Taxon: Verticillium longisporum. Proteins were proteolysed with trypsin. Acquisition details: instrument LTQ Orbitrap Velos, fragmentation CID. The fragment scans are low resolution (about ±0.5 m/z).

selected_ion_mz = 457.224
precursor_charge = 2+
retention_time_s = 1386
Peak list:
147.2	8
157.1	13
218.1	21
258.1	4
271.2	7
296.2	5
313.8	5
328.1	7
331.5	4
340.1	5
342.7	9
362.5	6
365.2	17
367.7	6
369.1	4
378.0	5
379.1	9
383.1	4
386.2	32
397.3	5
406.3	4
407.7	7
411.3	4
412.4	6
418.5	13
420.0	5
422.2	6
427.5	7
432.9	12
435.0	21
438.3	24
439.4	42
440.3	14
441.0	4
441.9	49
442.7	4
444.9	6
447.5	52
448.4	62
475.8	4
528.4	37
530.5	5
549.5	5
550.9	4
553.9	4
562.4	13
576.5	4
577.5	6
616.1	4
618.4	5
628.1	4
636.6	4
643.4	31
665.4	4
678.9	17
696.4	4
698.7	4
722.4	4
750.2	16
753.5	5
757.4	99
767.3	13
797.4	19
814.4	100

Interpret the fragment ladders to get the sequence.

The precursor ion at m/z 457.224 carries charge 2+, so its neutral mass is 912.433 Da.

y series read C-terminus first; origin at water plus a proton (19.018):
y1 147.2: +128.2 = K/Q
y2 218.1: +70.9 = A
y3 365.2: +147.1 = F
y4 528.4: +163.2 = Y
y5 643.4: +115.0 = D
y6 757.4: +114.0 = N
y7 814.4: +57.0 = G
End of the y ladder to MH+: 99.0 = V

Stepping through the b ions from the N-terminus, beginning from a proton (1.007):
b ion 157.1: +156.1 = a gap that may be R, or G + V (this step gives no order)
b ion 271.2: +114.1 = N
b ion 386.2: +115.0 = D
b ion 696.4: +310.2 = a gap that may be F + Y, or M(+15.99) + Y (this step gives no order)
b ion 767.3: +70.9 = A
Step from the final b ion to the whole peptide (MH+ - H2O): 128.1 = K/Q

The assignment is VGNDYFAK, and calculation gives its mass as 912.434 Da. The mass differences alone cannot distinguish K from Q.

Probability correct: 99%
Fragment assignments: 147.2: y1; 157.1: b2; 218.1: y2; 271.2: b3; 365.2: y3; 369.1: b4-17; 379.1: y6^2; 386.2: b4; 448.4: prec-18^2; 528.4: y4; 643.4: y5; 696.4: b6; 757.4: y6; 767.3: b7; 797.4: y7-17; 814.4: y7